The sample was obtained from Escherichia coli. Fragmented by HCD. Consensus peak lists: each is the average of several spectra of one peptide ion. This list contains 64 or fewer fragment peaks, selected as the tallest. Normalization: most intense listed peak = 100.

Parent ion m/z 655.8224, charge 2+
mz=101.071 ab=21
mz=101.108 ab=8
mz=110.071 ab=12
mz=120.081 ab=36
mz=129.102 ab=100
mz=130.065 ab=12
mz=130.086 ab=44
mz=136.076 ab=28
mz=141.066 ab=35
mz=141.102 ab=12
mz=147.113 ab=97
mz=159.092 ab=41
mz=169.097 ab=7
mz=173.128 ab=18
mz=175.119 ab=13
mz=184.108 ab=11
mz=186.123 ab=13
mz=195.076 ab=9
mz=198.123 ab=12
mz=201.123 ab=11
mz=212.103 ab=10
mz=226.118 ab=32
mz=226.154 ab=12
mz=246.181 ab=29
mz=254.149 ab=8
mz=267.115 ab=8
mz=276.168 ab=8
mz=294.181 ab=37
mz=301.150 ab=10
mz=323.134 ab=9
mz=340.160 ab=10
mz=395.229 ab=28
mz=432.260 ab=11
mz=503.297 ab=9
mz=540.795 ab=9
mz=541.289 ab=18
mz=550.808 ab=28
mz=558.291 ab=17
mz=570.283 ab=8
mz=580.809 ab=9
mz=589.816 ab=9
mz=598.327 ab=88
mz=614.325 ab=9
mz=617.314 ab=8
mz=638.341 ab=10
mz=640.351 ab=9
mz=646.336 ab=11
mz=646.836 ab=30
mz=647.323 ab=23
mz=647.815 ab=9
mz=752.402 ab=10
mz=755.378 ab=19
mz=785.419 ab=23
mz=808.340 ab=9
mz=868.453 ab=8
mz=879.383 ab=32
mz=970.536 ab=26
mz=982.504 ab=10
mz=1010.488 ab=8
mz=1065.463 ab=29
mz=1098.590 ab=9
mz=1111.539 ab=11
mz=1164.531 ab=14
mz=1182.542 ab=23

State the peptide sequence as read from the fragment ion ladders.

With a charge of 2+, the precursor at m/z 655.8224 amounts to 1309.630 Da as a neutral molecule.

From a start of water plus a proton (19.018), the y ions read from the C-terminal end:
y1 147.113: +128.095 = K
y2 246.181: +99.068 = V
y3 432.260: +186.079 = W
y4 503.297: +71.037 = A
y ion 1010.488: +507.191 = an unread stretch
y ion 1182.542: +172.054 = a gap that could be D + G
Gap between the last y ion and the whole peptide (MH+): 128.10 = K

b ladder as read from the N-terminus, with a proton (1.007) as the base:
b2 186.123: +185.116 = a gap that could be G + K
b3 301.150: +115.027 = D
b ion 808.340: +507.190 = an unread stretch
b ion 879.383: +71.043 = A
b ion 1065.463: +186.080 = W
b ion 1164.531: +99.068 = V
From: last b ion; to: whole peptide (MH+ - H2O); difference: 128.10 = K

Across the two ladders, b 186.123 to the complement of y 1182.542: 57.02 = G

That gives KGD[gap 507.190]AWVK; these steps do not settle the rest.

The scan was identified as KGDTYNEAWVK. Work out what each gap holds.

507.190 = TYNE (calculated 507.197)
Peptide mass: 1309.630 Da (calculated).

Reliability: near certain, 99%
Annotation: a1 at 101.108; y1-H2O at 129.102; y1-NH3 at 130.086; imm. Y at 136.076; y1 at 147.113; imm. W at 159.092; b2-NH3 at 169.097; b2 at 186.123; y2 at 246.181; b3 at 301.150; y3 at 432.260; y4 at 503.297; y5-H2O at 614.325; b7 at 808.340; b8 at 879.383; y8 at 1010.488; b9 at 1065.463; b10 at 1164.531; y10 at 1182.542